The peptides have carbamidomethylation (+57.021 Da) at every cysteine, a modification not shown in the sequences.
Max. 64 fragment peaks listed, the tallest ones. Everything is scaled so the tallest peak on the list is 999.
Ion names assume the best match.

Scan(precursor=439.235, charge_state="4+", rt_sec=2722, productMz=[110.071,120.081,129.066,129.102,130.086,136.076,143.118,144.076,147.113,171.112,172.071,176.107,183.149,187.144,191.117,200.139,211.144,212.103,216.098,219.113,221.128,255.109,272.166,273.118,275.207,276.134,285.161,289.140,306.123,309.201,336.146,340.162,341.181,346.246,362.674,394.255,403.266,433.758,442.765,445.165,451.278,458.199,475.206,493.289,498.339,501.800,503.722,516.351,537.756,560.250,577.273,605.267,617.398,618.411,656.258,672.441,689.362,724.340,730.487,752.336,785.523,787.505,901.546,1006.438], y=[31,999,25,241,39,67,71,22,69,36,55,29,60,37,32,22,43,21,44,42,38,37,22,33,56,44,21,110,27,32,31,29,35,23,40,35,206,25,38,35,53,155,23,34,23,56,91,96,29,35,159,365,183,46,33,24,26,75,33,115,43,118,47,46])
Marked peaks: 147.113 -> y1 +K, 275.207 -> y2 +K, 346.246 -> y3 +A, 403.266 -> y4 +G, 516.351 -> y5 +L, 617.398 -> y6 +T, 309.201 -> y6(2+), 730.487 -> y7 +L, 787.505 -> y8 +G, 394.255 -> y8(2+), 901.546 -> y9 +N, 451.278 -> y9(2+), 501.800 -> y10(2+) +T, 458.199 -> b4, 605.267 -> b5 +F, 752.336 -> b6 +F, 129.102 -> y1-18, 130.086 -> y1-17, 442.765 -> y9-17(2+), 493.289 -> y10-17(2+), 255.109 -> b2-17, 1006.438 -> b9-18, 503.722 -> b9-18(2+), 577.273 -> a5, 724.340 -> a6, 129.066 -> GA internal, 143.118 -> GL-28 internal, 144.076 -> NG-28 internal, 171.112 -> GL internal, 172.071 -> NG internal, 200.139 -> AK internal, 216.098 -> TN internal, 273.118 -> TNG internal, 120.081 -> imm(F)
Sequences that fit:
1) DREGFFTNGLTLGAKK | near certain, 99%
Modified residues: none
Molecular formula: C78H124N22O24
Theoretical neutral mass: 1752.9159 Da
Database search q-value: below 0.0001

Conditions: The study's record names Homo sapiens and Mus musculus. The study asks what sacsin, the protein lost in the neurodegenerative ataxia ARSACS, does in neurons. Endogenous sacsin was immunoprecipitated from SH-SY5Y cells differentiated into neurons, with SACS knockout cells as the negative control, to find its interactors. Label-free proteomics compared cerebella of 5-month-old Sacs knockout and wild-type mice (3 each, each injected twice). The sample: strain: C57BL/6; material: cerebellum; genotype: Sacs knockout; extract: whole tissue lysate (8 M urea); method: Orbitrap Exploris 480. Digested with trypsin. Tandem mass spectra were obtained by HCD.